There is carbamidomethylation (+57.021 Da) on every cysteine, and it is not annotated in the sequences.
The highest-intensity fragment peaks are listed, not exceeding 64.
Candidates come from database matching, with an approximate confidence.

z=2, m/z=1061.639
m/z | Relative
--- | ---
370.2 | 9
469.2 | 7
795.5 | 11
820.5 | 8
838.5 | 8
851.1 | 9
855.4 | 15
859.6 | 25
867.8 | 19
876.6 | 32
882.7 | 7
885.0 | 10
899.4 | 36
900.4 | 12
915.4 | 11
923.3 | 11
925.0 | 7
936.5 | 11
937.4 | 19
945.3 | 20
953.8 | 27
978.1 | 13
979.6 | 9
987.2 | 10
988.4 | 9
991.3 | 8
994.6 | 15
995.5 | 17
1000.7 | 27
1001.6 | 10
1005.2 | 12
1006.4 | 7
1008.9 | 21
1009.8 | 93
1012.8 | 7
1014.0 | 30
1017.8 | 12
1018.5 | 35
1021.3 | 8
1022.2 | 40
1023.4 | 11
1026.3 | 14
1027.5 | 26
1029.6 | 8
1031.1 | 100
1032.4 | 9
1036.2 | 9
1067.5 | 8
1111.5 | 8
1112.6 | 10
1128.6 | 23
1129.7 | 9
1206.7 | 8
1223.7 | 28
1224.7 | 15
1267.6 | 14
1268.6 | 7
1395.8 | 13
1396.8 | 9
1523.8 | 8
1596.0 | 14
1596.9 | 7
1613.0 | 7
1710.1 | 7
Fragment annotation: y7 at 899.4 | y8 at 1027.5 | y9 at 1128.6 | y17^2 at 1026.3 | b4 at 370.2 | b8 at 838.5 | b9 at 994.6 | b11 at 1223.7 | b14 at 1596.0 | b15^2 at 876.6 | y9-NH3 at 1111.5 | y10-NH3 at 1267.6 | y11-NH3 at 1395.8 | y15-H2O^2 at 925.0 | b11-NH3 at 1206.7 | b8-H2O or y13^2 at 820.5 | y7 isotope at 900.4 | y9 isotope at 1129.7 | b11 isotope at 1224.7 | y10-NH3 isotope at 1268.6 | y11-NH3 isotope at 1396.8 | b14 isotope at 1596.9
Proposed sequence: AAINIVKKRTKPFKRHQS
Certainty: 0.60
Next best: AAVNIIKKRTKPFKRHQS (confidence 0.35)
More than one sequence is compatible with the scan.

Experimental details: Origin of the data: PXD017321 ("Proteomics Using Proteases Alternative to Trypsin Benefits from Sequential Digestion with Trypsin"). Taxon: Schizosaccharomyces pombe OY26. The sample: strain: oy26; material: whole cell lysate; extract: in-gel digest with AspN. The protein sample was treated with Asp-N for digestion. The instrument in this experiment was LTQ Orbitrap Elite; ions were fragmented by CID. Fragment masses are of low resolution, good to about 0.5 m/z.